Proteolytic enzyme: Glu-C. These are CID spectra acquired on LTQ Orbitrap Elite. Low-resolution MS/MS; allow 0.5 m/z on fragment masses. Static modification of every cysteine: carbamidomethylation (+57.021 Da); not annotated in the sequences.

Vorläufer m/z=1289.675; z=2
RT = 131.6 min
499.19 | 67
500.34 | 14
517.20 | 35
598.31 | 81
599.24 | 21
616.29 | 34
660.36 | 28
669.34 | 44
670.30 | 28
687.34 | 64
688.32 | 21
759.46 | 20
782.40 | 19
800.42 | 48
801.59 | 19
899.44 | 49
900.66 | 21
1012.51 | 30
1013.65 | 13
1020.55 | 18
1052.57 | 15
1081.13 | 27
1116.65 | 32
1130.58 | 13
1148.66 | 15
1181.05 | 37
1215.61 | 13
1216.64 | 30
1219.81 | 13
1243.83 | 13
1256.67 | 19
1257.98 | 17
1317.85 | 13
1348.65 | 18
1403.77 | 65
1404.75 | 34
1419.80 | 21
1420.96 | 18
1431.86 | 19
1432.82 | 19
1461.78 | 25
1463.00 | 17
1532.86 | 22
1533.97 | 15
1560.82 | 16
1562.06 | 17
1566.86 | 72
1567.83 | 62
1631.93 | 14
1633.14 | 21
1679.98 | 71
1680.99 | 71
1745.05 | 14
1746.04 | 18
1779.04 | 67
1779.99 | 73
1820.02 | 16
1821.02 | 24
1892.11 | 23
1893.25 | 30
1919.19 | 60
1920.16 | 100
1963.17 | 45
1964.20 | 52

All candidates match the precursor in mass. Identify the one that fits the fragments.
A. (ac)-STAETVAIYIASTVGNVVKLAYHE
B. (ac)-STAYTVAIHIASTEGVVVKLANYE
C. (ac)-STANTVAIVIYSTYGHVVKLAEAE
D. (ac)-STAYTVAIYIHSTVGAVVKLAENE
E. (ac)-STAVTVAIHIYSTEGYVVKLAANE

Option C, (ac)-STANTVAIVIYSTYGHVVKLAEAE. b and y ions matched to peaks: 1 for A, 2 for B, 20 for C, 3 for D and 2 for E.

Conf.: 0.99
Fragment ions: b5-H2O 499.19, b5 517.20, b6-H2O 598.31, b6 616.29, y6 660.36, b7-H2O 669.34, b7 687.34, b7 13C 688.32, y7 759.46, b8-H2O 782.40, b8 800.42, b8 13C 801.59, b9 899.44, b10 1012.51, b10 13C 1013.65, y10 1052.57, y11 1215.61, y13 1403.77, y13 13C 1404.75, y14 1566.86, y14 13C 1567.83, y15 1679.98, y15 13C 1680.99, y16 1779.04, y16 13C 1779.99, b17 1820.02, y17 1892.11, y17 13C 1893.25, b18 1919.19, y18 1963.17, y18 13C 1964.20